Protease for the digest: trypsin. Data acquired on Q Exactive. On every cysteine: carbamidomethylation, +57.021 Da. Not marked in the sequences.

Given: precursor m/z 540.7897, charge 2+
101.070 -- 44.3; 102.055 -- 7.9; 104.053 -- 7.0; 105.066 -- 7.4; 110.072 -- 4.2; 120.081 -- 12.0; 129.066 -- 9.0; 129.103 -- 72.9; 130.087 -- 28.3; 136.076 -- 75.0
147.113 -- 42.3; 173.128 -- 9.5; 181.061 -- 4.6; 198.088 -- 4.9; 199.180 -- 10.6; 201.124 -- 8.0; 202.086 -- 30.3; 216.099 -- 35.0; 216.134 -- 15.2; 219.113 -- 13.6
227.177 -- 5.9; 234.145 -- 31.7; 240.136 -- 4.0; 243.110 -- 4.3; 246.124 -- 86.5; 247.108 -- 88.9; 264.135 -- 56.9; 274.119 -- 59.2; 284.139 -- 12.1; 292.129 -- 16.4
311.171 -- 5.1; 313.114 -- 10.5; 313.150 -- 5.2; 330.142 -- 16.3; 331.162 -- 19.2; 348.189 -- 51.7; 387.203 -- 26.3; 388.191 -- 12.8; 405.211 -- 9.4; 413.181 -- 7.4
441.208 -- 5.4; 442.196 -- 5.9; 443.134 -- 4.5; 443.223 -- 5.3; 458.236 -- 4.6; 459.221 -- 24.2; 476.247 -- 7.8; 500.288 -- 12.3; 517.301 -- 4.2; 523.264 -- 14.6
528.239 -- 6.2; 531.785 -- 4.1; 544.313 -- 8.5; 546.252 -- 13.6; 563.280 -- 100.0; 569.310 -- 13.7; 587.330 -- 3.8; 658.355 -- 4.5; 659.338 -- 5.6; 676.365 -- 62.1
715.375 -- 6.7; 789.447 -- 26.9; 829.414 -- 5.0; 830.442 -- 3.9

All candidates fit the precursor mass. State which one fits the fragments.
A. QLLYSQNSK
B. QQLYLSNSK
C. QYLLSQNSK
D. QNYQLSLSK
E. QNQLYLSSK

C
In terms of matched b and y ions, the counts are 5 for A, 3 for B, 9 for C, 3 for D and 3 for E.

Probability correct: 99%
Peak assignments: 101.070 -> a1; 129.103 -> y1-H2O; 130.087 -> y1-NH3; 136.076 -> Y immonium; 147.113 -> y1; 173.128 -> internal-LS-CO; 198.088 -> internal-SQ-H2O; 199.180 -> internal-LL-CO; 201.124 -> internal-LS; 216.099 -> internal-SQ; 216.134 -> y2-H2O; 227.177 -> internal-LL; 234.145 -> y2; 243.110 -> internal-QN; 264.135 -> a2; 274.119 -> b2-H2O; 292.129 -> b2; 330.142 -> internal-SQN; 331.162 -> y3-NH3; 348.189 -> y3; 387.203 -> b3-H2O; 388.191 -> b3-NH3; 405.211 -> b3; 443.223 -> internal-LSQN; 458.236 -> y4-H2O; 459.221 -> y4-NH3; 476.247 -> y4; 500.288 -> b4-H2O; 531.785 -> precursor-H2O 2+; 546.252 -> y5-NH3; 563.280 -> y5; 658.355 -> y6-H2O; 659.338 -> y6-NH3; 676.365 -> y6; 715.375 -> b6-H2O; 789.447 -> y7; 829.414 -> b7-H2O